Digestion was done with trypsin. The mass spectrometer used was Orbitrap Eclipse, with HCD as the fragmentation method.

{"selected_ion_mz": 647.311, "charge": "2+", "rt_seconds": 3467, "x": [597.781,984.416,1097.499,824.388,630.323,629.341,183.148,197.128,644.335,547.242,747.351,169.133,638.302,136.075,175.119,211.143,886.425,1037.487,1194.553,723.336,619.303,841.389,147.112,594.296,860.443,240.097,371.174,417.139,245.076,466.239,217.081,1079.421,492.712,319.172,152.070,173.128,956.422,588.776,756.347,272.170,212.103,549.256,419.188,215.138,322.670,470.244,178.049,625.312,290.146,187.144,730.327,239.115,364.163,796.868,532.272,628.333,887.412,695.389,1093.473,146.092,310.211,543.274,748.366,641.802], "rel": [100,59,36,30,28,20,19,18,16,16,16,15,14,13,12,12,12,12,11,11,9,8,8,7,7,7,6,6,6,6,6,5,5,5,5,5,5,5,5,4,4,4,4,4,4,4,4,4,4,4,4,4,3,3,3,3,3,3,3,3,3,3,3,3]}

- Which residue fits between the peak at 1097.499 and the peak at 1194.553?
  The spacing of 97.054 matches proline (P), whose residue mass is 97.053.

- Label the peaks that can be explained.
  169.13: a2+, 175.12: y1+, 183.15: int(PL-CO), 197.13: b2+, 211.14: int(PL), 310.21: b3+, 319.17: y3+, 371.17: int(PLC[+57.0215]), 466.24: y4+, 470.24: b4+, 492.71: y8++, 549.26: y9++, 588.78: y10-H2O++, 594.30: y5+, 597.78: y10++, 638.30: precursor-H2O++, 723.34: y6+, 824.39: y7+, 984.42: y8+, 1097.50: y9+, 1194.55: y10+

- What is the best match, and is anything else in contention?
  VPLC[+57.0215]TEQFGSR (99%)

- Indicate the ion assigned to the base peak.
  m/z 597.781 is due to y10++, that is, the last 10 residues (PLCTEQFGSR), charge 2+.

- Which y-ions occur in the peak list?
  y1, y3, y4, y5, y6, y7, y8, y9 and y10.